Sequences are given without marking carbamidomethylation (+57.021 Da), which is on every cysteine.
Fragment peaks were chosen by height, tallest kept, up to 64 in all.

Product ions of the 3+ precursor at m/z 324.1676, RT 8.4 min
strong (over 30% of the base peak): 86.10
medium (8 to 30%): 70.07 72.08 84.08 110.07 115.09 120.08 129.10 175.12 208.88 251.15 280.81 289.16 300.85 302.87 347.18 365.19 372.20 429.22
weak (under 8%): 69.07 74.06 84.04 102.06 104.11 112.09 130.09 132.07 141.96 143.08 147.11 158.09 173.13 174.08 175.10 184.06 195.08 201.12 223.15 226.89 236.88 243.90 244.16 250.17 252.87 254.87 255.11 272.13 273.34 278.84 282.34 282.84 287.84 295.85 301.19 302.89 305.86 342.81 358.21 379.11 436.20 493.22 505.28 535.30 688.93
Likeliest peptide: HLNLGM[Oxidation]NR
Posterior probability: 99%
Mods: oxidation on M6 | Bond coverage: 6 of 7 | From protein: Ras suppressor protein 1 (Rsu1, Q01730) | Residues: 90-97 | Stretches of unproven order: H1-L2
Marked peaks: 86.10 = imm L/I, 347.18 = b3-H2O, 365.19 = b3, 110.07 = imm H, 175.12 = y1, 429.22 = y4-CH4SO, 251.15 = b2, 372.20 = y3-CH4SO, 289.16 = y2, 436.20 = y3, 112.09 = imm R-NH3, 493.22 = y4, 272.13 = y2-NH3, 158.09 = y1-NH3, 223.15 = a2, 535.30 = b5

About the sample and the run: Sample from Mus musculus. Conditions of this sample: genotype: wild type; treatment: IgG control pull-down. Enzyme used for proteolysis: trypsin. Fragmentation: HCD; instrument: Q Exactive.